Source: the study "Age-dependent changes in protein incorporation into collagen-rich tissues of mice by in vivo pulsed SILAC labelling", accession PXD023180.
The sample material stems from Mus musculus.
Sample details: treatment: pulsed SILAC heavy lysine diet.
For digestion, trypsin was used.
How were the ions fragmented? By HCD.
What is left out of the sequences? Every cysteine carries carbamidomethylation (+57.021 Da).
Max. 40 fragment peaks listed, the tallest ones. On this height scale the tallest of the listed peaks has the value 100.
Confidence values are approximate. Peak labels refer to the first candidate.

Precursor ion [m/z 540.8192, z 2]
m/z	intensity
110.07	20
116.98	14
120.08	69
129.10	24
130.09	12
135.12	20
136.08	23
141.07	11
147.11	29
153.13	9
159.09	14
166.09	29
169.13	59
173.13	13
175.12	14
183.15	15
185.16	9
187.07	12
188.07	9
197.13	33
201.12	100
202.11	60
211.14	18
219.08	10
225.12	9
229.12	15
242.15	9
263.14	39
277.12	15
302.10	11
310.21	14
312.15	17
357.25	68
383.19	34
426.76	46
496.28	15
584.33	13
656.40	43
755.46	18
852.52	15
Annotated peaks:
147.11  y1+ +K
357.25  y3+ +PI
656.40  y6+ +DAI
755.46  y7+ +V
852.52  y8+ +P
426.76  y8++
229.12  b2+ +DL
129.10  y1-H2O+
130.09  y1-NH3+
201.12  a2+
310.21  int. LPV
312.15  int. PVD
383.19  int. PVDA
496.28  int. PVDAI
Leading candidate: DLPVDAIPIK [0.99]
Mods: none | Precursor error: +1.1 ppm | Bonds covered: 5 of 9 | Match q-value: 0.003 | Source protein: Nebulin (Neb, A0A571BF58) | Position in protein: 2523-2532 | Organism: Mus musculus | Precursor neutral mass: 1079.624 Da | Termini: one end was not made by the enzyme